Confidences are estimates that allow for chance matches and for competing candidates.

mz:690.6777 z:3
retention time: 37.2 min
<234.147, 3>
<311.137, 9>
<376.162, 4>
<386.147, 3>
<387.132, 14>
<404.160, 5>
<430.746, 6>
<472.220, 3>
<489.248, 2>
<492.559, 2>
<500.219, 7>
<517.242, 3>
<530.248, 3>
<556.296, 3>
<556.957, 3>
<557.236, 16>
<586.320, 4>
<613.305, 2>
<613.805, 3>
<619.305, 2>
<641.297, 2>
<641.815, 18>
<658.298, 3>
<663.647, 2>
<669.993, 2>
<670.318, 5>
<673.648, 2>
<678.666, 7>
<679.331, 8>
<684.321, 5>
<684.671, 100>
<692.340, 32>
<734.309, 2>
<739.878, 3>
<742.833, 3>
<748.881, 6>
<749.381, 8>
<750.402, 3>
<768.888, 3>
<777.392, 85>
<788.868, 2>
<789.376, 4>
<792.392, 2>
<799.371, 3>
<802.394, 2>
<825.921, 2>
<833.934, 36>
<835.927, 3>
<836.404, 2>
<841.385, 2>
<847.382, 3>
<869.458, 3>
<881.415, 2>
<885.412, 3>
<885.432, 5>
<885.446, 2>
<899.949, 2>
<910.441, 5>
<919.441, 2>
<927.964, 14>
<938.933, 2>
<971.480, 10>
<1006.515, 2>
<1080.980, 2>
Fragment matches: y2 234.147, a4 376.162, b4-H2O 386.147, b4-NH3 387.132, b4 404.160, y7++ 430.746, a5 489.248, b5-NH3 500.219, b5 517.242, b6-NH3 557.236, y10++ 613.305, y10++ isotope 613.805, y11++ 641.815, b7-NH3 670.318, parent-H2O+++ 684.671, y12++ 692.340, y13-H2O++ 739.878, y13++ 748.881, y13++ isotope 749.381, y14++ 777.392, b15-H2O++ 788.868, b15-H2O++ isotope 789.376, y15++ 833.934, y17++ 927.964, y18++ 971.480
Call: QSGMLGLTGYSDLRDIESK
ID confidence: 99%
Alternative assignments: none
Mods: none
Chemical formula: C87H144N24O32S
Cleavages seen: 10 of 18
Neutral mass: 2069.011 Da
Order not shown by the fragments: G3-M4, Y10-D12, L13-E17, S18-K19

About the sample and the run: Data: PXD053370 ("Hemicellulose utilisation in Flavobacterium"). Source organism: Flavobacterium sp. F52. Experimental condition: strain: DSM2064 (UW101); material: whole cells; medium: minimal A medium with xyloglucan. Digestion: trypsin. Spectrometer: Orbitrap Fusion.